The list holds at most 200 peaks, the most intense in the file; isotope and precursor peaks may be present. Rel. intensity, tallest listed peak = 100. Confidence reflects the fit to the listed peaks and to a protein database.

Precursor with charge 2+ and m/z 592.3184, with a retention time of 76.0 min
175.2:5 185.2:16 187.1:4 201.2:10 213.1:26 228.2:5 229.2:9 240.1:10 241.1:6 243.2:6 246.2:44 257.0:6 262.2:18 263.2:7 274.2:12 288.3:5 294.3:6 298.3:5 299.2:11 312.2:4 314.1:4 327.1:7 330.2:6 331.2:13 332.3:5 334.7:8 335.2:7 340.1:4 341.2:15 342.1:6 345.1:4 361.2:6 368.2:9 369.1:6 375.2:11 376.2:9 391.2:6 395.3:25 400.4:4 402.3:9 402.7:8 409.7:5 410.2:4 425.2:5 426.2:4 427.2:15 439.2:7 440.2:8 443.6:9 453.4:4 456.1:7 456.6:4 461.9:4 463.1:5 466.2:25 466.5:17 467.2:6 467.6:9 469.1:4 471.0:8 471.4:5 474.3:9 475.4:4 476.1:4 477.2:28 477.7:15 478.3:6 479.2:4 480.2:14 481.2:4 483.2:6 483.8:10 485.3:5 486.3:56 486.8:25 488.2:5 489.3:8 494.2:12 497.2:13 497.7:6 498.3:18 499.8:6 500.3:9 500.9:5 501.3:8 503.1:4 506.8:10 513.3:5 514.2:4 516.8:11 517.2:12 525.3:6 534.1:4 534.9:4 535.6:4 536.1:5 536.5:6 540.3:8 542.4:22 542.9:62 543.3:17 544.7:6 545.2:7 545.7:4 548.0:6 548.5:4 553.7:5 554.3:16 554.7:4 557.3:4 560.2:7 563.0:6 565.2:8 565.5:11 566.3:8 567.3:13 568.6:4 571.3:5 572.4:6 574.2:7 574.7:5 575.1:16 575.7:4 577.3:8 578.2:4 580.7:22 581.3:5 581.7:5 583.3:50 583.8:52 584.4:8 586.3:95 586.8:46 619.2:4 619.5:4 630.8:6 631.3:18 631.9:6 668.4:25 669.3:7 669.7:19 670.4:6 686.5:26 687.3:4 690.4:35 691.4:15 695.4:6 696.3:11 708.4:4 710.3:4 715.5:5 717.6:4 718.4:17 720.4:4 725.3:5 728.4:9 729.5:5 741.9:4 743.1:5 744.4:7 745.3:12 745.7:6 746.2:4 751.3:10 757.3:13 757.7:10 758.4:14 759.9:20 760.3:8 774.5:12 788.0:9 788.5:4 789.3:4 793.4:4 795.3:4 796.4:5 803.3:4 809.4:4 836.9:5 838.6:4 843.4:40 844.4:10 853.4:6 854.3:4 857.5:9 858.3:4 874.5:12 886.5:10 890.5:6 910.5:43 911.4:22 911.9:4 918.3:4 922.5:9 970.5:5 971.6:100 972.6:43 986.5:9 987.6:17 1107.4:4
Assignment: LVQDYVATFK [very high, 98%]
Modified residues: none | Calculated monoisotopic mass: 1182.6285 Da | Error: -5.3 ppm | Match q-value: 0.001 | Protein: SFR19-like C-terminal domain-containing protein (AB1Y20_017639, A0AB34JQ16) | Organism: Prymnesium parvum | Observed mass: 1182.622 Da | Residues the ladder does not order: L1-V2, F9-K10
Assigned peaks:
mz,ion
294.3,y_2
395.3,y_3
466.2,y_4
565.5,y_5
728.4,y_6
843.4,y_7
971.6,y_8
486.3,y_8++
213.1,b_2
341.2,b_3
456.1,b_4
619.2,b_5
718.4,b_6
789.3,b_7
890.5,b_8
439.2,b_4-NH3
185.2,a_2
583.3,p-H2O++
729.5,y_6 13C
844.4,y_7 13C
972.6,y_8 13C

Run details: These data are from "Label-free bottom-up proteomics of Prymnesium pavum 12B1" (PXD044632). The sample derives from Prymnesium parvum. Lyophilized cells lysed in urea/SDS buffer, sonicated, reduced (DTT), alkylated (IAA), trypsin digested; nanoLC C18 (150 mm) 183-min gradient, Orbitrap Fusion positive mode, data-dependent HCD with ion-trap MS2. Conditions of this sample: strain: 12B1; material: lyophilized cell pellet; extract: tryptic peptides (urea/SDS lysate). The digesting enzyme was trypsin. Instrument: Orbitrap Fusion, CID. MS2 resolution: low (0.5 m/z tolerance).